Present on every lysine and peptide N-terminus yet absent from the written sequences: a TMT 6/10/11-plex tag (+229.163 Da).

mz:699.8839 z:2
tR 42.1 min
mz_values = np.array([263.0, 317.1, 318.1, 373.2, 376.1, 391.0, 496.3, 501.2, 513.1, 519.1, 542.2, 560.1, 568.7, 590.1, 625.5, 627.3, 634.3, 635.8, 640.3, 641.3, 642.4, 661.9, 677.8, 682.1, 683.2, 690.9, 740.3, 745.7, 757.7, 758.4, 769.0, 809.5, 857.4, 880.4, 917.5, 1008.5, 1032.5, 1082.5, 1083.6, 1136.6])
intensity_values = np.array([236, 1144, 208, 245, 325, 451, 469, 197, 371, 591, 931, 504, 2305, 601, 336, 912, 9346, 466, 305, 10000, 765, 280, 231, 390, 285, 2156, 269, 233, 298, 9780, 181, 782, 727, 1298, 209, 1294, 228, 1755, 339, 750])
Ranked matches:
- SPQVPAAQQML - 0.99
Elemental formula: C58[13C]4H104N15[15N]O18S
Bond coverage: 7 of 10
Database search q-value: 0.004
Protein: SWI/SNF complex subunit SMARCC1 (SMARCC1, Q92922)
Protein positions: 573-583
Taxon: Homo sapiens
Observed mass: 1397.753 Da
Peptide ends: one end was not made by the enzyme
Fragment annotation: y2 = 263.0 | y3 = 391.0 | y4 = 519.1 | y5 = 590.1 | y7 = 758.4 | y8 = 857.4 | y10 = 1082.5 | b1 = 317.1 | b3 = 542.2 | b4 = 641.3 | b6 = 809.5 | b7 = 880.4 | b8 = 1008.5 | b9 = 1136.6 | y3-H2O = 373.2 | y4-H2O = 501.2 | y7-H2O = 740.3 | p-H2O²⁺ = 690.9 | b4 iso1 = 642.4 | y10 iso1 = 1083.6

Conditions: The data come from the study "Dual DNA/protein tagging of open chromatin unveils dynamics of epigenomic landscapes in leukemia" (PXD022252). This one is from Homo sapiens. Experimental condition: material: nuclear lysate; extract: streptavidin enrichment of biotin-tagged chromatin proteins. The peptides come from proteins digested with trypsin. Recorded with CID fragmentation (instrument: LTQ Orbitrap). Fragment masses are of low resolution, good to about 0.5 m/z.